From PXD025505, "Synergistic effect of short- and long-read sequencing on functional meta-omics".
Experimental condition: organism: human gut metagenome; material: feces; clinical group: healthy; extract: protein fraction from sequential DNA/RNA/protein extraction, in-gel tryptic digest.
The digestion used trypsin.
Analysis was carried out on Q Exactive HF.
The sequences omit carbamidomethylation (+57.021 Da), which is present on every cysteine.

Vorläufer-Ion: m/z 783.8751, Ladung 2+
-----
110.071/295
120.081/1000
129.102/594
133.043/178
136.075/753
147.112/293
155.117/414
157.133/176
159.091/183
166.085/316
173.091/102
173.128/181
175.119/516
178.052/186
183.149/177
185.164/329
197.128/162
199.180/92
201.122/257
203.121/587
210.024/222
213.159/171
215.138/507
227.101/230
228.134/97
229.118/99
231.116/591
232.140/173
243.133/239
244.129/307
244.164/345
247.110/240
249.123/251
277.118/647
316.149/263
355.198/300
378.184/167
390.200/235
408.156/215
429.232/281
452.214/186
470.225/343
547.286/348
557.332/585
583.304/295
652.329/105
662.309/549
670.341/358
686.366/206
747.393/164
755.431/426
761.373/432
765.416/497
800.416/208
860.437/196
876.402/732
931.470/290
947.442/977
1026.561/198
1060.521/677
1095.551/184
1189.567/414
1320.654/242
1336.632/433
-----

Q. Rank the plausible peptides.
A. VMFELADVDEATAR
Probability: 99%

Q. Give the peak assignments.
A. 120.08 immonium F | 175.12 y1 | 203.12 a2 | 231.12 b2 | 244.13 int(ATA) | 378.18 b3 | 390.20 int(FEL) | 408.16 int(MFE) | 547.29 y5 | 662.31 y6 | 761.37 y7 | 876.40 y8 | 947.44 y9 | 1060.52 y10 | 1189.57 y11 | 1336.63 y12